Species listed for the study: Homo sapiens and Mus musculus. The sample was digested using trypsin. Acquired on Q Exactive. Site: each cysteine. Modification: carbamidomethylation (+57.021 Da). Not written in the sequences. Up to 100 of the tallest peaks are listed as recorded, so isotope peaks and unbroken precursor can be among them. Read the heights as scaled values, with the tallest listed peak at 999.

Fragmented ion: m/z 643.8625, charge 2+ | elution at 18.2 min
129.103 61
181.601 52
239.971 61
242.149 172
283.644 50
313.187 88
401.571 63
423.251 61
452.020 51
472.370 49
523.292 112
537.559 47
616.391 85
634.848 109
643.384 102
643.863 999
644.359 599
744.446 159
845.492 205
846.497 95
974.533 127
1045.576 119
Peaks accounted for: 242.15 is b3; 313.19 is b4; 423.25 is y9²⁺; 523.29 is y11²⁺; 616.39 is y6; 634.85 is precursor-H2O²⁺; 643.86 is precursor²⁺; 644.36 is precursor²⁺ isotope; 744.45 is y8; 845.49 is y9; 846.50 is y9 isotope; 974.53 is y10; 1045.58 is y11
Best match: GALAETGAGAKKGR
Assignment confidence: fairly high, 90%
Precursor mass error: +0.2 ppm | Share of listed intensity explained: 85% | Cleavages seen: 5 of 13 | Observed mass: 1285.710 Da